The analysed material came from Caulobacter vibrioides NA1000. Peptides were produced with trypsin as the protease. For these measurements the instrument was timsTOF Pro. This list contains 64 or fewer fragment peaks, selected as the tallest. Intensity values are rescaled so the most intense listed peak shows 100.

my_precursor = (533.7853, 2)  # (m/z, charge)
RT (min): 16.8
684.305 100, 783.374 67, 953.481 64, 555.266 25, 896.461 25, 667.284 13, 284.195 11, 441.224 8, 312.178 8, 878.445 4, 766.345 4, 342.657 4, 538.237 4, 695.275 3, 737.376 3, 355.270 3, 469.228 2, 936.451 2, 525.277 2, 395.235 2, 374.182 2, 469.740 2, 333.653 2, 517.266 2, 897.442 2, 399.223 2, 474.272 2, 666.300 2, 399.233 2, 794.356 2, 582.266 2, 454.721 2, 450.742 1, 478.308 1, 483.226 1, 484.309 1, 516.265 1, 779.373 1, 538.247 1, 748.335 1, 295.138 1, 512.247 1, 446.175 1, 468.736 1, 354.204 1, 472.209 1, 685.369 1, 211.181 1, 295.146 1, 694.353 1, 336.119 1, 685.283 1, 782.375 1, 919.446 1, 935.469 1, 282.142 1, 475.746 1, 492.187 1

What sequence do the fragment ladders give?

At charge 2+, a precursor m/z of 533.7853 gives a neutral mass of 1065.556 Da.

y ions in order from the C-terminus, measured from water plus a proton (19.018):
y2 312.178: +293.160 = a gap that could be H + R
y3 441.224: +129.046 = E
y4 555.266: +114.042 = N
y5 684.305: +129.039 = E
y6 783.374: +99.069 = V
y7 896.461: +113.087 = L/I
y8 953.481: +57.020 = G
What is left from the last y ion to MH+: 113.08 = L/I

From these steps alone: LGLVENE[gap 293.160]. Any L could be I.

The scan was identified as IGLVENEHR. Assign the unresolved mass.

293.160 = HR (calculated 293.160)
Whole peptide: calculated 1065.557 Da, measured 1065.556.

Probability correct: 0.99
Fragment matches:
ion	m/z
b3	284.20
y2	312.18
y5-H2O(2+)	333.65
y5(2+)	342.66
GLVE internal	399.22
y3	441.22
y8-NH3(2+)	468.74
prec-NH3(2+)	525.28
y4-NH3	538.24
y4	555.27
y5-H2O	666.30
y5-NH3	667.28
y5	684.31
b7-H2O	737.38
y6-NH3	766.35
y6	783.37
y7-H2O	878.45
y7	896.46
y8-H2O	935.47
y8-NH3	936.45
y8	953.48